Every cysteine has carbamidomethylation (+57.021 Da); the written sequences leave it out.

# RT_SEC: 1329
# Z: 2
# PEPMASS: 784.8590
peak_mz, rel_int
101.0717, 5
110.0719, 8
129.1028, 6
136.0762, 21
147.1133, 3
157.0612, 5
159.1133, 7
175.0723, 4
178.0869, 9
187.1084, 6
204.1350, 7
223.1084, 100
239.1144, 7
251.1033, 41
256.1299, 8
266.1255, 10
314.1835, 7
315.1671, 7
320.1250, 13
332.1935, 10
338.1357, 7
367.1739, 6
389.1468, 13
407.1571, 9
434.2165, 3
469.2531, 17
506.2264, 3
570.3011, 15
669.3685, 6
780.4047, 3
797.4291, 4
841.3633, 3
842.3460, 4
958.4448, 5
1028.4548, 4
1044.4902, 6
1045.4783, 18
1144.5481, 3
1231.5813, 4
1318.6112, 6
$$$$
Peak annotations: y1 +K = 147.1133, y2 +G = 204.1350, y3 +Q = 332.1935, y4 +H = 469.2531, y5 +T = 570.3011, y6 +V = 669.3685, y8 +CQ(+0.98) = 958.4448, y9 +S = 1045.4783, y10 +V = 1144.5481, y11 +S = 1231.5813, y12 +S = 1318.6112, b2 +SY = 251.1033, b3 +S = 338.1357, y1-H2O = 129.1028, y2-NH3 = 187.1084, y3-H2O = 314.1835, y3-NH3 = 315.1671, y7-H2O = 780.4047, y9-NH3 = 1028.4548, b3-H2O = 320.1250, b4-H2O = 407.1571, b5-H2O = 506.2264, a2 = 223.1084, internal-SS-H2O = 157.0612, internal-SS = 175.0723, internal-TH = 239.1144, internal-HQ = 266.1255, internal-THQ = 367.1739, immonium Q = 101.0717, immonium H = 110.0719, immonium Y = 136.0762
Peptide: SYSSVSCQ(+0.98)VTHQGK
Est. probability: 98%
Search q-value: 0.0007
Neutral mass: 1567.703 Da
Order not shown by the fragments: S1-Y2, C7-Q8

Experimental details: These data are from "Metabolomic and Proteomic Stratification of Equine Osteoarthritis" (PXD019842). Organism of origin: Equus caballus. Sample details: material: synovial fluid; extract: native (no depletion). Protease used: trypsin. The experiment used Q Exactive as its mass spectrometer.